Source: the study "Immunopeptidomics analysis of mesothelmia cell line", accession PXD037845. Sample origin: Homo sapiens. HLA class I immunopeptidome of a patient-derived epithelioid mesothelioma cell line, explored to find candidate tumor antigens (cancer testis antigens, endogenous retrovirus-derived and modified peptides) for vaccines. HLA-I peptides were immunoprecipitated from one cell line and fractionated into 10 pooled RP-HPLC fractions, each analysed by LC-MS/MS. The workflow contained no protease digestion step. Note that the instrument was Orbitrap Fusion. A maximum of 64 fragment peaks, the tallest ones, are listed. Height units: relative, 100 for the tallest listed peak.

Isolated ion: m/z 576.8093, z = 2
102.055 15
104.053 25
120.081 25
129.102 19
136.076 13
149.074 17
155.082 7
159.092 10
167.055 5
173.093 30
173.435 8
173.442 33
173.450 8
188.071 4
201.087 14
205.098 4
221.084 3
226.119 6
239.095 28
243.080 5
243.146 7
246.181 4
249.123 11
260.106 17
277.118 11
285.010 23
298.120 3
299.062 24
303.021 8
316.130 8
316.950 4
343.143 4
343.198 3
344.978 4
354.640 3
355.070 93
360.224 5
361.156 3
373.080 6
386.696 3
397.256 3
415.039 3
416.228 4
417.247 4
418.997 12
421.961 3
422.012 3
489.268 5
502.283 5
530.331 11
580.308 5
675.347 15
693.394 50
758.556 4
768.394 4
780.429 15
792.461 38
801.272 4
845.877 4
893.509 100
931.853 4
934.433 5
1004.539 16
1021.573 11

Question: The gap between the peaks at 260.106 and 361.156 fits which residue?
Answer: They sit 101.050 apart, and that matches threonine (T) (residue mass 101.048).

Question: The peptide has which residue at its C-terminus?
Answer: Leucine or isoleucine, L/I.

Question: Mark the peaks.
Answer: y3 = 417.25, y4 = 530.33, y5 = 693.39, y6 = 792.46, y7 = 893.51, y8 = 1021.57, b2 = 260.11, b3 = 361.16, y8-NH3 = 1004.54, y8-H2O++ = 502.28, b2-NH3 = 243.08, b3-H2O = 343.14, E immonium = 102.06, M immonium = 104.05, Y immonium = 136.08

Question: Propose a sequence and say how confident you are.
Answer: MQTVYLREI
Match confidence: almost certain, 99%
Other candidates: none found

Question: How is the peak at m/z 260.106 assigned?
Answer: m/z 260.106 represents b2, namely the first 2 residues (MQ), charge 1+.